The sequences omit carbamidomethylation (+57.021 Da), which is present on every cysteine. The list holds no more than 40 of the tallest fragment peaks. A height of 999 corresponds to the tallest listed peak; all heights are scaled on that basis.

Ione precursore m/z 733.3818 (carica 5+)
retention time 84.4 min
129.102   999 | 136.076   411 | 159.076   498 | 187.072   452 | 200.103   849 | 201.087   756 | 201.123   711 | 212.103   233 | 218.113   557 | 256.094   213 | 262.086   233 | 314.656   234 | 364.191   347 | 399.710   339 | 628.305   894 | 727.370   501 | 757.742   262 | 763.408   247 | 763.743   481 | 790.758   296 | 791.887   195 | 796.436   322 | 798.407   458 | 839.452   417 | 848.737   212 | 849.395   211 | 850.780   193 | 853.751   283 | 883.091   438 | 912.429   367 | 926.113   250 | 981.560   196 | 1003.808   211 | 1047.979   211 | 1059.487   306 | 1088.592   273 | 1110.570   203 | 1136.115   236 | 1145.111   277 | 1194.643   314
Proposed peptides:
1. DAAKNQVAM(+15.99)NPNNTIFDAKRLIGRKFEDATVQA, 0.60
Identified fragments: 628.305 b6, 200.103 y2-H2O, 201.087 y2-NH3, 218.113 y2, 727.370 b7, 159.076 a2, 798.407 b8, 187.072 b2, 364.191 b7²⁺, 399.710 b8²⁺, 1059.487 b10, 314.656 b6²⁺

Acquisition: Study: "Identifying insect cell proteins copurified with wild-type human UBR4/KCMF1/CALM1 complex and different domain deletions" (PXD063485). The material is from Trichoplusia ni. The digesting enzyme was Asp-N. Instrument: Orbitrap Exploris 480; fragmentation: HCD.